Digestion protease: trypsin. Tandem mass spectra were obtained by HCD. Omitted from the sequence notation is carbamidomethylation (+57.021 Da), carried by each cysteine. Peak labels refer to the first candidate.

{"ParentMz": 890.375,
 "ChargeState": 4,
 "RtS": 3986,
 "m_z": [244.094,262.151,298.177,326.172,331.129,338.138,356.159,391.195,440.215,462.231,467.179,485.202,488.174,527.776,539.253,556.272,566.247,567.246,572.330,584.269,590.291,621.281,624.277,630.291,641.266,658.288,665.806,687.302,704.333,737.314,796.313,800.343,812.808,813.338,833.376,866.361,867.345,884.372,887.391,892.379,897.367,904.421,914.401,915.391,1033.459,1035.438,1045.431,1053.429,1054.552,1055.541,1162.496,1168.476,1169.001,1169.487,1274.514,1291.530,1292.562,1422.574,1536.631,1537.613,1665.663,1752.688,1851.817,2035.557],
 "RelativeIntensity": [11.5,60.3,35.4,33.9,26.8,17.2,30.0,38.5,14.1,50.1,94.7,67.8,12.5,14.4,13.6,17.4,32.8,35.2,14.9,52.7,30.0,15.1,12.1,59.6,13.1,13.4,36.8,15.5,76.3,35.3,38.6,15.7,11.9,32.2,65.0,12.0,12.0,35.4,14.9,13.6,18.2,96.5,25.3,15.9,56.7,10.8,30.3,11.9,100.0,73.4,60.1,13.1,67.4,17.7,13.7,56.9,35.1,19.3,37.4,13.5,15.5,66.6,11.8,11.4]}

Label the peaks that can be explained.
244.094 int. NE, 262.151 y2, 326.172 int. PEV, 338.138 b3, 356.159 int. PSGN, 391.195 y3, 440.215 int. PEVN, 462.231 y4, 467.179 b4, 485.202 int. PSGNE, 566.247 b5, 584.269 int. PSGNEV, 590.291 y5, 687.302 y6-NH3, 704.333 y6, 737.314 b7, 833.376 y7, 887.391 y8-NH3, 904.421 y8, 1033.459 y9, 1053.429 b11, 1162.496 y10, 1168.476 y21++, 1274.514 y11-NH3, 1291.530 y11, 1422.574 y12, 1536.631 y13, 1665.663 y14, 1752.688 y15

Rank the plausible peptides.
- (-17.03)-QEPEVNGGSGDAVPSGNEVSENMEEEAENQAESR, probability 99%

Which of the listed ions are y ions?
y2, y3, y4, y5, y6, y7, y8, y9, y10, y11, y12, y13, y14, y15 and y21.

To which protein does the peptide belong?
Nuclear autoantigenic sperm protein (NASP, P49321), residues 737 to 770.

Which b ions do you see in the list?
b3, b4, b5, b7 and b11.

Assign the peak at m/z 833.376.
m/z 833.376 = y7; the last 7 residues (ENQAESR), charge 1+.